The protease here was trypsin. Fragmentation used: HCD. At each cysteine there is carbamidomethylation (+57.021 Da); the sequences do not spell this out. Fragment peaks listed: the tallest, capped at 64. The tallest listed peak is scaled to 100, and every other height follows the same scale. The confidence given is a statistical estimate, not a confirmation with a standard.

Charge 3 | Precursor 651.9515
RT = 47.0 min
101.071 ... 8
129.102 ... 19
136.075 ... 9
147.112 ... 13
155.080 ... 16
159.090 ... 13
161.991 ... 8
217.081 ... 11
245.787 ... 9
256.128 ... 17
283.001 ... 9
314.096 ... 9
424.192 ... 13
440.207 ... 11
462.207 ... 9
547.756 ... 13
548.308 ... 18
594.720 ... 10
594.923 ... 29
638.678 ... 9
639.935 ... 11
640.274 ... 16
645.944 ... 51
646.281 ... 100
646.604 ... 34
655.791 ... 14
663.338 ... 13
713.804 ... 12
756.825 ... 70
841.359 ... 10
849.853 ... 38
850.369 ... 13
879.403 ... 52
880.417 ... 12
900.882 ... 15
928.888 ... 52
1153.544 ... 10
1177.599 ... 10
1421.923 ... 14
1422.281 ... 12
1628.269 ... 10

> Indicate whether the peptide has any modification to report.
None to report.

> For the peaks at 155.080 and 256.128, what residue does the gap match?
A gap of 101.048 fits threonine (T), residue mass 101.048.

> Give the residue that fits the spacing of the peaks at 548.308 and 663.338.
A gap of 115.030 fits aspartate (D), residue mass 115.027.

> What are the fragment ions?
mz,ion
147.112,y1 +K
548.308,y5
663.338,y6 +D
879.403,y8 +SE
440.207,y8^2+
547.756,y10^2+ +SQ
655.791,y12^2+ +ES
756.825,y14^2+ +SD
849.853,y15^2+ +W
928.888,y17^2+ +GT
155.080,b2 +PG
256.128,b3 +T
129.102,y1-H2O
841.359,y15-NH3^2+
424.192,b4-H2O
645.944,parent-H2O^3+
646.281,parent-NH3^3+
217.081,ES internal
101.071,immonium Q
159.090,immonium W

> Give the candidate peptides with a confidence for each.
PGTWSDESSQSEDARSSK
Confidence: 0.99

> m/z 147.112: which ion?
The signal at m/z 147.112 is annotated y1: the last residue (K), charge 1+.

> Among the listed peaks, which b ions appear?
b2 and b3.

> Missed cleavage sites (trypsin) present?
Count: 1. Location: after R15.

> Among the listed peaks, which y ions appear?
y1, y5, y6, y8, y10, y12, y14, y15 and y17.